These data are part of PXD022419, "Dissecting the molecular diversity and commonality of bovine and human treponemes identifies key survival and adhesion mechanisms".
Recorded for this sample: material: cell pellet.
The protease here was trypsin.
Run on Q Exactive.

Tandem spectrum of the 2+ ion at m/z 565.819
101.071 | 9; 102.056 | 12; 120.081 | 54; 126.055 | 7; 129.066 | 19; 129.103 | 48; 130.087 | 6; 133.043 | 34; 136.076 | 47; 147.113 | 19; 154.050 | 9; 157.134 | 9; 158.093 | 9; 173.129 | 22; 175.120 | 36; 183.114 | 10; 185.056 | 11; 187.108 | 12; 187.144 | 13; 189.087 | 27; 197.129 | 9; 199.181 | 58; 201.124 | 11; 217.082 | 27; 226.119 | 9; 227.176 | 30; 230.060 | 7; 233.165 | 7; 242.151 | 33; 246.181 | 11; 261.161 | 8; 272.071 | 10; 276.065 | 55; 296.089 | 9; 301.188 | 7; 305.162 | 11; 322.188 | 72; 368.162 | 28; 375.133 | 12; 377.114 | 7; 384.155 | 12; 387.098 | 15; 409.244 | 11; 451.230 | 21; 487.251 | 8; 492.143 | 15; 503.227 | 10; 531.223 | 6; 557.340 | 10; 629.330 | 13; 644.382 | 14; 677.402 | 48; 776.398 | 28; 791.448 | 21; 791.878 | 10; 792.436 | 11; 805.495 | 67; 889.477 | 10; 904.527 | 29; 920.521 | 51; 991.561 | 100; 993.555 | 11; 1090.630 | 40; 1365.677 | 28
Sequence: GALIFGYYVK
Certainty: 0.99
Mods: none
Elemental formula: C57H83N11O13
Intensity explained: 22%
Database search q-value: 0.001
Source protein: Glucose-1-phosphate thymidylyltransferase (rmlA, A0A0B7GPD2)
Residues: 132-141
Fragment ions: 101.071 (a2), 120.081 (imm(F)), 129.066 (b2), 129.103 (y1-H2O), 130.087 (y1-NH3), 136.076 (imm(Y)), 147.113 (y1), 242.151 (b3), 246.181 (y2), 409.244 (y3), 629.330 (y5), 776.398 (y6), 889.477 (y7)
Looks chimeric with: ISEC[Carbamidomethyl]DVADKLLEFR/3 at m/z 565.62, with 175.120 (y1), 201.124 (b2), 322.188 (y2), 451.230 (y3), 677.402 (y5), 805.495 (y6), 920.521 (y7), 991.561 (y8), 1090.630 (y9), 1365.677 (y11)